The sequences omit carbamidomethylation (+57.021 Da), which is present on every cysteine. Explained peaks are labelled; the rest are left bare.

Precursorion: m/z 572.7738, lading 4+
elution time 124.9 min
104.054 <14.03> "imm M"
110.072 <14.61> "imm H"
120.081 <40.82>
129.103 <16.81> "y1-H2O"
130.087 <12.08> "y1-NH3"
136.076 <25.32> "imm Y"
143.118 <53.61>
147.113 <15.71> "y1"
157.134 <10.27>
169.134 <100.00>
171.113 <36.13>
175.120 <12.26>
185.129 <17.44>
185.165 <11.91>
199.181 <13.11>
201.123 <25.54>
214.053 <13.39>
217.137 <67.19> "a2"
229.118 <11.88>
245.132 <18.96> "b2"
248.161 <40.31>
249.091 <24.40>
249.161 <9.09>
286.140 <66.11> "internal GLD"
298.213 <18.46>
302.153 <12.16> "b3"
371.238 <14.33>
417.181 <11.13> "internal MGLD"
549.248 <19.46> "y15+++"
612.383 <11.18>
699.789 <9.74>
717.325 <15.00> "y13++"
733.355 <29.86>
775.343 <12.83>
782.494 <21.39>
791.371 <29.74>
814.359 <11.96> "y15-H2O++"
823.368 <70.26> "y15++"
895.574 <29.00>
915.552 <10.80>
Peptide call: IMGLDLPDGGHLTHGYM(diox)SDVK - unlikely, 35%
Precursor neutral mass: 2287.066 Da

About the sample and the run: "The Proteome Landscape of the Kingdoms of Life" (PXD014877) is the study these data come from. Sample details: organism: Gallus gallus; fraction: high-pH fraction 7. Proteins were digested with trypsin. Run on Q Exactive, fragmented with HCD.